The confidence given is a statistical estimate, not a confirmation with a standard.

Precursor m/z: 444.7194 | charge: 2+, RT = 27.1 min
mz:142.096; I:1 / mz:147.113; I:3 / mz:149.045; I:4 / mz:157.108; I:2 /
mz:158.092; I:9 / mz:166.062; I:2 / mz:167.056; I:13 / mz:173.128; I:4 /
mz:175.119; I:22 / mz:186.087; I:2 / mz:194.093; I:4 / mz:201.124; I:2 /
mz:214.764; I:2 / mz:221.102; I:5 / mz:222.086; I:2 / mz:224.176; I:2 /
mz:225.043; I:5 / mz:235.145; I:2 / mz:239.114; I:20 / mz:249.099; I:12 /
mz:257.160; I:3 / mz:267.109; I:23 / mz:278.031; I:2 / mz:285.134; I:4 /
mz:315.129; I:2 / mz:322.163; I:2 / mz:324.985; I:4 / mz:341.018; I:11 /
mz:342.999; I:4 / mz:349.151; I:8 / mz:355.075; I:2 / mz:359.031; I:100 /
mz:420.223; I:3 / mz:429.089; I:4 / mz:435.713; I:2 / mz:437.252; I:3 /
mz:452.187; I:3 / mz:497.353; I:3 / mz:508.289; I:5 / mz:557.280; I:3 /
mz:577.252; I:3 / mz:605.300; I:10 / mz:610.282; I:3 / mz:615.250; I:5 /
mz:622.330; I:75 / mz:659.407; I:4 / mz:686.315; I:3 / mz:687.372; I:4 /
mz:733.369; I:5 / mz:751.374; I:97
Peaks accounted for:
175.12 → y(1)
437.25 → y(3)
508.29 → y(4)
622.33 → y(5)
751.37 → y(6)
267.11 → b(2)
452.19 → b(4)
615.25 → b(5)
157.11 → y(1)-H2O
158.09 → y(1)-NH3
257.16 → y(2)-NH3
420.22 → y(3)-NH3
605.30 → y(5)-NH3
733.37 → y(6)-H2O
249.10 → b(2)-H2O
349.15 → b(6)-NH3^2+
239.11 → a(2)
435.71 → prec-H2O^2+
186.09 → NA internal
315.13 → ENA internal
Candidate: HENAYVR - 0.99
Mods: none
Error: -0.8 ppm
Cleavages seen: 6 of 6
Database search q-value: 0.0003
Measured neutral mass: 887.424 Da
Stretches of unproven order: none

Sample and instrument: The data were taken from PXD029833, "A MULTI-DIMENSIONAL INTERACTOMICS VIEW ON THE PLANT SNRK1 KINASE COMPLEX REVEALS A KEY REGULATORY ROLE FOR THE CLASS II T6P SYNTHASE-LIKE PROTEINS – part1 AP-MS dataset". The sample was obtained from Arabidopsis thaliana. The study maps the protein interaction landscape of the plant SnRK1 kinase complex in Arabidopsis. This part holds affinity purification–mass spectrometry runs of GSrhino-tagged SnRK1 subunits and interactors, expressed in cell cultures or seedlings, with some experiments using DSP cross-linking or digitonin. Proteolytic enzyme: trypsin.